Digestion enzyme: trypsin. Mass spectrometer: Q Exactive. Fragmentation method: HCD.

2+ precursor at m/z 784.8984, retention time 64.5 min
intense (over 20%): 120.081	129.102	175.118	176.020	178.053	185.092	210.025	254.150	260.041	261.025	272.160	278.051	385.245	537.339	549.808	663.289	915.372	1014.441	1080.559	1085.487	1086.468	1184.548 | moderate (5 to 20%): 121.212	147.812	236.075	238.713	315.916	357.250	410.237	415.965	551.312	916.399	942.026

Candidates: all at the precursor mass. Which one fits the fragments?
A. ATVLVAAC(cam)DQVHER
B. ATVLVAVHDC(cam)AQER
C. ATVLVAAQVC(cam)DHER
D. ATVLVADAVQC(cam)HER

ATVLVAVHDC(cam)AQER, listed as B.

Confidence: 99%
Fragment assignments: 175.12 -> y1, 254.15 -> b3-H2O, 272.16 -> b3, 357.25 -> a4, 385.25 -> b4, 537.34 -> b6-H2O, 663.29 -> y5, 915.37 -> y7, 1014.44 -> y8, 1085.49 -> y9, 1184.55 -> y10